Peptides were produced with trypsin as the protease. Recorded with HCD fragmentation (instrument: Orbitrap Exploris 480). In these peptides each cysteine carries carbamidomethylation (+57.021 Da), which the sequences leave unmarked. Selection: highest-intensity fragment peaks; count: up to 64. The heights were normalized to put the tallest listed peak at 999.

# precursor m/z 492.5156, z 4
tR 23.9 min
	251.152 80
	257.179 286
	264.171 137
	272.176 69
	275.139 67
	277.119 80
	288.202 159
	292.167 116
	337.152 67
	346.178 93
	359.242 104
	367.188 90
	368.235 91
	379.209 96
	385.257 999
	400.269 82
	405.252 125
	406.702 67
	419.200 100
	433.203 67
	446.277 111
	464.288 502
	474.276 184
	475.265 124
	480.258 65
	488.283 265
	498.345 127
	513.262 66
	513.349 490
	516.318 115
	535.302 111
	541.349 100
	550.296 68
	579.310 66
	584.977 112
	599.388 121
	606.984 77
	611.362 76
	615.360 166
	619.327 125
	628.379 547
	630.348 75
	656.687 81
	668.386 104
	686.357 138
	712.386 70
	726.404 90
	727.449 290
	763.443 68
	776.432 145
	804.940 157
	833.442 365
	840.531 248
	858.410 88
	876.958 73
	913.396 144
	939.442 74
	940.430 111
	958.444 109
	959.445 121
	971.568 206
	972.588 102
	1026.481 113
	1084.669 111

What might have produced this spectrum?
LTSGGTDNHLMLVDLRPK
Conf.: firm, 99%

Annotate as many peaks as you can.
[(257.179, "y4++"), (400.269, "y3"), (513.349, "y4"), (584.977, "y16+++"), (611.362, "y10++"), (628.379, "y5"), (668.386, "y11++"), (727.449, "y6"), (776.432, "y13++"), (804.940, "y14++"), (833.442, "y15++"), (840.531, "y7"), (876.958, "y16++"), (971.568, "y8"), (1084.669, "y9")]

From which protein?
Serine hydroxymethyltransferase (glyA, Q1D345), residues 306 to 323.

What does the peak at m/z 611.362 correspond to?
It is y10++ at m/z 611.362: the last 10 residues (HLMLVDLRPK), charge 2+.